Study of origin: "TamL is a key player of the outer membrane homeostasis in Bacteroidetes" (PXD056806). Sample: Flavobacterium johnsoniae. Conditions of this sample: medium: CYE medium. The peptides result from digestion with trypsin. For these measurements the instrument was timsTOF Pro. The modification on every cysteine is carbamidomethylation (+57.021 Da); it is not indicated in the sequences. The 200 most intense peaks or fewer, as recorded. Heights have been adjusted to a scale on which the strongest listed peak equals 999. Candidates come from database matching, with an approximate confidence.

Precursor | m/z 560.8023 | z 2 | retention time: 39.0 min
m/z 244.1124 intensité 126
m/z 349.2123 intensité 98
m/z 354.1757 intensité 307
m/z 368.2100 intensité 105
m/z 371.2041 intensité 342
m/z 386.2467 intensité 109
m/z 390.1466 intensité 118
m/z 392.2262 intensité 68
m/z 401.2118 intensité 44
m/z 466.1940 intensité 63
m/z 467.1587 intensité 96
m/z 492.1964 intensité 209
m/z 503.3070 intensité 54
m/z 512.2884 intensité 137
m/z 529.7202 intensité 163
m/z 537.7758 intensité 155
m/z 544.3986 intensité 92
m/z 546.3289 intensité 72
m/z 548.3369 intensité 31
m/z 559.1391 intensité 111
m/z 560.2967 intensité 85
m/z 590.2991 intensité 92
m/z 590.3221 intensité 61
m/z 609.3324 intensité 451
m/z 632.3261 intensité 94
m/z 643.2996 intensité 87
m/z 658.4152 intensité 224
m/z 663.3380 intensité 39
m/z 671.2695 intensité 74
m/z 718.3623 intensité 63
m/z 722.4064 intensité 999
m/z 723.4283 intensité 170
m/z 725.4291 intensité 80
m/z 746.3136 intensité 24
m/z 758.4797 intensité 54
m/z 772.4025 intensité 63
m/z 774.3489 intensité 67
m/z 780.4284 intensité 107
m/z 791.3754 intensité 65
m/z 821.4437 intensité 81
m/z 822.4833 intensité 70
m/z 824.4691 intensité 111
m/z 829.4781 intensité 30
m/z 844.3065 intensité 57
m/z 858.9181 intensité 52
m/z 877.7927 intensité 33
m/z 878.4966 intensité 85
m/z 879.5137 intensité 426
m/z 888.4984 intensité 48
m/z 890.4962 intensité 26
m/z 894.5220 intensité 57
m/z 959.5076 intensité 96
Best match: GANGVIM(ox)ITTK
How sure: strong
Molecular formula: C47H85N13O16S
Mass error: -5.1 ppm
Bonds covered: 4 of 10
Observed mass: 1119.590 Da
Residues whose order the peaks leave open: G1-N3, G4-V5, M7-I8, T9-K11
Labelled peaks:
| m/z | ion |
|---|---|
| 349.2123 | y3 |
| 512.2884 | b6 |
| 609.3324 | y5 |
| 658.4152 | y6-CH4SO |
| 722.4064 | y6 |
| 772.4025 | b8 |
| 878.4966 | y8 |